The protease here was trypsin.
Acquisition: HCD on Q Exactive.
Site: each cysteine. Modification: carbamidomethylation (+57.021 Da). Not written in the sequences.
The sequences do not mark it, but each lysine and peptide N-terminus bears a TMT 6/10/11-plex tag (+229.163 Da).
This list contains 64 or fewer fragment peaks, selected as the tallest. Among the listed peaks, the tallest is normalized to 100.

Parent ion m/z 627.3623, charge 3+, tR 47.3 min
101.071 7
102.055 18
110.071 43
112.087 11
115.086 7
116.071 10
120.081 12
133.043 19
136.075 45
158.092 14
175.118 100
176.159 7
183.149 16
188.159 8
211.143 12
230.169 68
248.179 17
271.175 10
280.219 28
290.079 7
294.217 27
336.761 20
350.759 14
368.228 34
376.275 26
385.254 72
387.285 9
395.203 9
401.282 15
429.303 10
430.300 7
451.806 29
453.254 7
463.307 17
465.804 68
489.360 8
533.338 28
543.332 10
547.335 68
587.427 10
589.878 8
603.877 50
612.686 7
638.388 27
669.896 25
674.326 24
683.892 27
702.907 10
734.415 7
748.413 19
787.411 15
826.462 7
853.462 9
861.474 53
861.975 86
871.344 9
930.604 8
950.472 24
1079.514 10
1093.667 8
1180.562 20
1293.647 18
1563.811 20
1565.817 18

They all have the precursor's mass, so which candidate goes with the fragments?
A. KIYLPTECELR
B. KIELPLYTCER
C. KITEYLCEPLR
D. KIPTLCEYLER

Final answer: C, KITEYLCEPLR. Matched fragment ions of the b and y series: 6 for A, 6 for B, 19 for C and 6 for D.

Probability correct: 99%
Ion assignments: 175.118 y1 | 385.254 y3 | 674.326 y5 | 787.411 y6 | 950.472 y7 | 1079.514 y8 | 1180.562 y9 | 1293.647 y10 | 587.427 b1 | 294.217 b1 2+ | 350.759 b2 2+ | 401.282 b3 2+ | 930.604 b4 | 465.804 b4 2+ | 1093.667 b5 | 547.335 b5 2+ | 603.877 b6 2+ | 683.892 b7 2+ | 748.413 b8 2+ | 158.092 y1-NH3 | 271.175 y2-NH3 | 368.228 y3-NH3 | 183.149 int PL-CO | 211.143 int PL | 290.079 int CE | 102.055 imm(E) | 112.087 imm(R-NH3) | 133.043 imm(C(cam)) | 136.075 imm(Y) | 230.169 tag ion